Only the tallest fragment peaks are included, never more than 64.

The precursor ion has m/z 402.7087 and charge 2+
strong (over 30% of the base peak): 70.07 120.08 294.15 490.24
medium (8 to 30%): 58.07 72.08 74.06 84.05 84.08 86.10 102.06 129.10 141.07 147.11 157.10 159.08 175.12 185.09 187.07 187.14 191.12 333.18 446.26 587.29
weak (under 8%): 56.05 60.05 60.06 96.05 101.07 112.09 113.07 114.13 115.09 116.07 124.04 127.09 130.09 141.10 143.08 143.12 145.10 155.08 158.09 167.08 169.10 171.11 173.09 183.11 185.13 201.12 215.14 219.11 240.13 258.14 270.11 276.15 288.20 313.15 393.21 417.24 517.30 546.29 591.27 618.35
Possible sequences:
  GETALGEK, probability 0.99
PTMs: none | Formula: C33H57N9O14 | Backbone bonds with an ion: 6 of 7 | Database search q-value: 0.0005 | Taxon: Mycolicibacterium smegmatis | Observed mass: 803.403 Da | Residues the ladder does not order: G1-E2
Peak labels:
74.06  imm. T
84.05  imm. E-H2O
84.08  imm. K-NH3
86.10  imm. L/I
102.06  imm. E
129.10  y1-H2O
130.09  y1-NH3
147.11  y1
159.08  a2
187.07  b2
258.14  y2-H2O
270.11  b3-H2O
276.15  y2
333.18  y3
446.26  y4
517.30  y5
618.35  y6

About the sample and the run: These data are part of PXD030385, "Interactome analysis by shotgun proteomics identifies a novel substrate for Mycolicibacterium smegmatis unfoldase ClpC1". Organism(s): Mycolicibacterium smegmatis MC2 155. Sample conditions: strain: MC2155; treatment: anti-FLAG co-immunoprecipitation. enzyme=trypsin. The instrument was Q Exactive.